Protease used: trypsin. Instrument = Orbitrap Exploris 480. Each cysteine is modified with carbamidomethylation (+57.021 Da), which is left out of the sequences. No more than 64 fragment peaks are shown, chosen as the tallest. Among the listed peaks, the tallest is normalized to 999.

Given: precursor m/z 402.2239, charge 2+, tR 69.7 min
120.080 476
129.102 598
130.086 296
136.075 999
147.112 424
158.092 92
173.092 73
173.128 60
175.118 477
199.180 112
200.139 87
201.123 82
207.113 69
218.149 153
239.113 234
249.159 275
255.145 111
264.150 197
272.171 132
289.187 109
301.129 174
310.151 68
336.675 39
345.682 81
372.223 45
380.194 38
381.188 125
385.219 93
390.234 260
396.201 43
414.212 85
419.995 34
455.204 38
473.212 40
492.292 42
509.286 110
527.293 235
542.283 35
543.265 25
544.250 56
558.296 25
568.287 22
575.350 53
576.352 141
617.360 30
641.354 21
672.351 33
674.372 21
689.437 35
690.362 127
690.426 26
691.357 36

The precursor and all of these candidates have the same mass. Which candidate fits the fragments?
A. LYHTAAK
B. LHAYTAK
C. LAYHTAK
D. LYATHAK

Chosen: A (LYHTAAK). b and y ions matched: 9 for A, 4 for B, 4 for C and 6 for D.

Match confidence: near certain, 99%
Peak assignments: 147.112 = y1; 218.149 = y2; 289.187 = y3; 390.234 = y4; 527.293 = y5; 264.150 = y5²⁺; 690.362 = y6; 345.682 = y6²⁺; 414.212 = b3; 129.102 = y1-H2O; 130.086 = y1-NH3; 200.139 = y2-H2O; 201.123 = y2-NH3; 372.223 = y4-H2O; 509.286 = y5-H2O; 255.145 = y5-H2O²⁺; 672.351 = y6-H2O; 336.675 = y6-H2O²⁺; 396.201 = b3-H2O; 568.287 = b5-H2O; 249.159 = a2; 173.092 = TA internal; 239.113 = HT internal; 301.129 = YH internal; 310.151 = HTA internal; 381.188 = HTAA internal; 473.212 = YHTA internal; 136.075 = imm Y